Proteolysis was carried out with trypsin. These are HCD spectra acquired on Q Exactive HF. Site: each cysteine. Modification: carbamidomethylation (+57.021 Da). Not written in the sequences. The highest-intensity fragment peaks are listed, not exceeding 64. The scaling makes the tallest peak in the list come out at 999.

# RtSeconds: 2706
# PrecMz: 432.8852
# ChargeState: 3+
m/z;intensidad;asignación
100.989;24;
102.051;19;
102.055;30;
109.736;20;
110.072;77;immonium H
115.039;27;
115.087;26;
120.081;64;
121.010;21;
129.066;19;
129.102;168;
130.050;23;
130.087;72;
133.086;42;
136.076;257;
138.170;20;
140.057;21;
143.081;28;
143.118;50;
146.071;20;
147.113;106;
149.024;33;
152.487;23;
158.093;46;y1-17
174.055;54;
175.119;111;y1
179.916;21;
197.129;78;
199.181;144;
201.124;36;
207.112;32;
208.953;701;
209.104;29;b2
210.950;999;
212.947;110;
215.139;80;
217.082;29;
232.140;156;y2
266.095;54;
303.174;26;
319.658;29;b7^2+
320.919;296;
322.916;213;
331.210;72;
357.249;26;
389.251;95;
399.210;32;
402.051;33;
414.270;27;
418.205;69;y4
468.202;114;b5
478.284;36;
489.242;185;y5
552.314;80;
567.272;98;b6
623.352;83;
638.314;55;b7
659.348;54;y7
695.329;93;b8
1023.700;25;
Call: HAGMAVAGLAADGR
P(correct): 99%
Alternatives: none found
PTMs: none; Molecular formula: C53H89N19O17S; Mass error: -5.1 ppm; Explained intensity: 20%; Bond coverage: 9 of 13; Protein: Proteasome subunit alpha type-3 (PAG1, O23715); Residues: 73-86; Observed mass: 1295.634 Da